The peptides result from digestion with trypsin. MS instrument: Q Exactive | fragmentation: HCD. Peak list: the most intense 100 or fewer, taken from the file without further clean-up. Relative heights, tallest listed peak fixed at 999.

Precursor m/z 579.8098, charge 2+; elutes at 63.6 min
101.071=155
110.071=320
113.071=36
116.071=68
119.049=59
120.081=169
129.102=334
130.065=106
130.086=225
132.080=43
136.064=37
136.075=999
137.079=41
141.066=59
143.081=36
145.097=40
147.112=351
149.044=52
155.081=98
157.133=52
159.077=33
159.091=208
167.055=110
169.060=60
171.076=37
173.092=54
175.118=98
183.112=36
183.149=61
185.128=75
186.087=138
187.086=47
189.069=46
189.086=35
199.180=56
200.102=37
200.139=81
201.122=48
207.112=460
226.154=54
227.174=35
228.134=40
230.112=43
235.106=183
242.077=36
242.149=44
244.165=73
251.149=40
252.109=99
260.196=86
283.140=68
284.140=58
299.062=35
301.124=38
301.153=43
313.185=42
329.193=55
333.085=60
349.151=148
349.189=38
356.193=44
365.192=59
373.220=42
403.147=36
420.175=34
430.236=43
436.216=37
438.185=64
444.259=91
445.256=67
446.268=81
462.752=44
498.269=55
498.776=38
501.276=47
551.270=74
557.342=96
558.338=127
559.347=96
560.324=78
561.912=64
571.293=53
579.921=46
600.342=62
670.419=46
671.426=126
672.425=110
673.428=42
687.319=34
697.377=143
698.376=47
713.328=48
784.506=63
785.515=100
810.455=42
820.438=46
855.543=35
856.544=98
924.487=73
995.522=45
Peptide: YANIHNWLK
How sure: 99%
Formula: C55H79N15O13; Intensity explained: 53%; Bonds covered: 8 of 8; Observed mass: 1157.605 Da; Residues whose order the peaks leave open: none
Fragment matches: 136.08 is Y immonium | 207.11 is a2 | 147.11 is y1 | 129.10 is y1-H2O | 110.07 is H immonium | 130.09 is y1-NH3 | 159.09 is W immonium | 235.11 is b2 | 349.15 is b3 | 697.38 is y5 | 186.09 is int AN | 252.11 is int HN | 260.20 is y2 | 200.14 is int NI-CO | 446.27 is y3 | 560.32 is y4 | 551.27 is int IHNW | 924.49 is y7 | 438.19 is int HNW | 365.19 is int NIH | 498.27 is y8²⁺ | 571.29 is precursor-NH3²⁺ | 713.33 is b6 | 698.38 is y5 iso1 | 995.52 is y8 | 462.75 is y7²⁺ | 810.46 is y6 | 137.08 is Y immonium iso1 | 251.15 is int IH | 228.13 is int NI | 349.19 is y5²⁺ | 301.12 is int NW